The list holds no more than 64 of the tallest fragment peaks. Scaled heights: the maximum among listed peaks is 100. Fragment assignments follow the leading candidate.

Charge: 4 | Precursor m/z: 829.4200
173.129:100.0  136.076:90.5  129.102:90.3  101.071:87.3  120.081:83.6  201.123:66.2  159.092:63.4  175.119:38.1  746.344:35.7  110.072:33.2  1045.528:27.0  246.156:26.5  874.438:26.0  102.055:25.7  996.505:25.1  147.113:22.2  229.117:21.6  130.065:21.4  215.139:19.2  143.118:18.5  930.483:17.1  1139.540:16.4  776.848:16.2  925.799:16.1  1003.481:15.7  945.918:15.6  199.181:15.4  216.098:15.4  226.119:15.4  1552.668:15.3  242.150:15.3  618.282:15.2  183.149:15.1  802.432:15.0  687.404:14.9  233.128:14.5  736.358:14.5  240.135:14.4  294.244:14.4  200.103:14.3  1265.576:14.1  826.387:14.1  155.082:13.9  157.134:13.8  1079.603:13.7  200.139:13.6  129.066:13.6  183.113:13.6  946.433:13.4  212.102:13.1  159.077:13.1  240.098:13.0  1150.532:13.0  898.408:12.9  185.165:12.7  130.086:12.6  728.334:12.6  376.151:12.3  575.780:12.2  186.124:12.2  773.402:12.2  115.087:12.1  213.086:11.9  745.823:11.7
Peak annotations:
175.119 y1
246.156 y2
618.282 y5
746.344 y6
874.438 y7
1003.481 y8
575.780 y9++
1265.576 y10
776.848 y13++
826.387 y14++
201.123 b2
728.334 y6-H2O
945.918 y16-NH3++
183.113 b2-H2O
173.129 a2
101.071 imm Q
102.055 imm E
120.081 imm F
Candidate sequences:
* SLQPDKRLENLLQQVSAEDFEKQNEEAR, probability 0.90
Calculated monoisotopic mass: 3313.6539 Da
Backbone bonds with an ion: 11 of 27
Order not fixed by the main ion series: S1-L2, Q3-Q14, S16-E18, N24-E26

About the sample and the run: Species sampled: Homo sapiens. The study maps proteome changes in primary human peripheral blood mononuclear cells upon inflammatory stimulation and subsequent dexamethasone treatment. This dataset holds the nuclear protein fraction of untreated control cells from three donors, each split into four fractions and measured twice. The sample: material: peripheral blood mononuclear cells; treatment: untreated control; extract: nuclear proteins; method: Q Exactive LC-MS/MS. enzyme=trypsin. Method used for fragmentation: HCD.